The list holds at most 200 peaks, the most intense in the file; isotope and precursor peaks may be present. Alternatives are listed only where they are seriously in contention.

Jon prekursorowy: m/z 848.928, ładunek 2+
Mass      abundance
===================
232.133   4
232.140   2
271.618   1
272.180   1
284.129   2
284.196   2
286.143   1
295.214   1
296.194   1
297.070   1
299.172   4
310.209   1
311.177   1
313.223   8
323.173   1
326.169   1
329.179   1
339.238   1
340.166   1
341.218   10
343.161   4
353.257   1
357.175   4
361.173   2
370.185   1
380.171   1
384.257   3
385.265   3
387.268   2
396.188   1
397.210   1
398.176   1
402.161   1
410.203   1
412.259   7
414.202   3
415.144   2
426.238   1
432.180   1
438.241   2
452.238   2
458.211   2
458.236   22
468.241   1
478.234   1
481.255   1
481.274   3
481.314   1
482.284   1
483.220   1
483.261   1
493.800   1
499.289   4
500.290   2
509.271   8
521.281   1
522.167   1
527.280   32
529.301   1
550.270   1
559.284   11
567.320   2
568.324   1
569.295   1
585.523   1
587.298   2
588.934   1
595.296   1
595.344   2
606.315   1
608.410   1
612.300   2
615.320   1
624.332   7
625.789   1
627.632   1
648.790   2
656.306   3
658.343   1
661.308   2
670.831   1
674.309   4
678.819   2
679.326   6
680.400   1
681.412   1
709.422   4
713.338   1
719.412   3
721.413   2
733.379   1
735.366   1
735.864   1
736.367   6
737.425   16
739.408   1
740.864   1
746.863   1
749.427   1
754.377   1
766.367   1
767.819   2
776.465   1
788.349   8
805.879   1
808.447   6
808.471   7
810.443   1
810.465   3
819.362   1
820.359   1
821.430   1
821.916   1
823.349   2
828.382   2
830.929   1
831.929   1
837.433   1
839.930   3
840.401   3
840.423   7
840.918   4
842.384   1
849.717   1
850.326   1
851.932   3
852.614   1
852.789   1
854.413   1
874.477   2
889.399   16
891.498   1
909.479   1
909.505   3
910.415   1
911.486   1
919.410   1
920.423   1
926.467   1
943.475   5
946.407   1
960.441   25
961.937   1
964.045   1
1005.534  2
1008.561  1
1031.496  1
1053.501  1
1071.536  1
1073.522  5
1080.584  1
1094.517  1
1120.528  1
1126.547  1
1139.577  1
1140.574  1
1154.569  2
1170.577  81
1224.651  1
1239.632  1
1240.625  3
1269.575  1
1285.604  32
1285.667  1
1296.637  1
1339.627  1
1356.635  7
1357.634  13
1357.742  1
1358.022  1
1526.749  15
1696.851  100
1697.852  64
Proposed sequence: GLGIADPIATNDTPEGR
How sure: confident, 99%
Alternatives: none
Elemental formula: C71H117N21O27; Cleavages seen: 13 of 16; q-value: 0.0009; Measured neutral mass: 1695.841 Da; Termini: one end was not made by the enzyme; Stretches of unproven order: G1-L2, P14-E15, G16-R17
Interpreted peaks: 232.140 is y2; 284.196 is internal-LGI; 313.223 is a4; 326.169 is internal-DPI; 341.218 is b4; 357.175 is internal-GIAD; 384.257 is a5; 397.210 is internal-IADP; 402.161 is internal-ATND; 412.259 is b5; 458.236 is y4; 499.289 is a6; 500.290 is a6 13C; 509.271 is b6-18; 527.280 is b6; 559.284 is y5; 606.315 is b7-18; 612.300 is internal-PIATND; 624.332 is b7; 656.306 is y6-18; 674.309 is y6; 678.819 is y13^2; 709.422 is a8; 719.412 is b8-18; 735.366 is y14^2; 735.864 is y14^2 13C; 737.425 is b8; 788.349 is y7; 808.447 is b9; 839.930 is parent-18^2; 840.423 is parent-17^2; 840.918 is parent-17^2 13C; 889.399 is y8; 891.498 is b10-18; 909.505 is b10; 960.441 is y9; 1005.534 is b11-18; 1073.522 is y10; 1170.577 is y11; 1239.632 is b13; 1285.604 is y12; 1339.627 is y13-17; 1356.635 is y13; 1526.749 is y15; 1696.851 is parent; 1697.852 is parent 13C

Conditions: The sample comes from Flavobacterium johnsoniae. Experimental condition: medium: CYE medium. Proteins were subjected to digestion with trypsin. Data acquired on timsTOF Pro.